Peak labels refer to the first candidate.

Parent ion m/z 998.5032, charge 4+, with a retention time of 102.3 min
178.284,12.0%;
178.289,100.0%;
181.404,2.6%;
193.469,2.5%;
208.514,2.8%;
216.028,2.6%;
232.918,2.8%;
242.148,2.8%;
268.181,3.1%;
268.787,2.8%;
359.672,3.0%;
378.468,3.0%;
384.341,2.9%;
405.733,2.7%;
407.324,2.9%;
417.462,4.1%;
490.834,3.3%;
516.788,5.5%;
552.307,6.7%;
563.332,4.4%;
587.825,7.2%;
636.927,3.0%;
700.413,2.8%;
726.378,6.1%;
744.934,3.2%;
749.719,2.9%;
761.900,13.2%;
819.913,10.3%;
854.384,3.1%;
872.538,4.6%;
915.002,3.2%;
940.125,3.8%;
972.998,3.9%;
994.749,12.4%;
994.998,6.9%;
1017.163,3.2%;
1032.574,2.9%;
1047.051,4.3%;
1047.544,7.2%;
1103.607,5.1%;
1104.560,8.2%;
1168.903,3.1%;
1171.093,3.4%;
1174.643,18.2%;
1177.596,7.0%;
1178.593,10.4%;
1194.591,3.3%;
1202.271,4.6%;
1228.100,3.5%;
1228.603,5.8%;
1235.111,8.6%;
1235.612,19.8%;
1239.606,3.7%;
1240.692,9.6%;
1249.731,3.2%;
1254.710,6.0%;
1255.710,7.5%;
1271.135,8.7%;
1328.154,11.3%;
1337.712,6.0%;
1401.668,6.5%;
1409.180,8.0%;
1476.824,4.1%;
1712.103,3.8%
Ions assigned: no ion series assigned
First choice: unassigned
Observed mass: 3989.984 Da

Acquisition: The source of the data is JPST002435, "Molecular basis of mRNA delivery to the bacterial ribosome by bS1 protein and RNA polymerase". Sample from Escherichia coli. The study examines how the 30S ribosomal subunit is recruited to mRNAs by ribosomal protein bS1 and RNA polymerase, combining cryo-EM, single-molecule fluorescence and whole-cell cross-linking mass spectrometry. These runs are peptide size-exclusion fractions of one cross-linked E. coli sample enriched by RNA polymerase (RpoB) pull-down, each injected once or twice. Sample conditions: fraction: peptide SEC fraction 5. Protein cleavage by trypsin. Fragmentation was carried out by HCD, with Orbitrap Fusion Lumos as the instrument.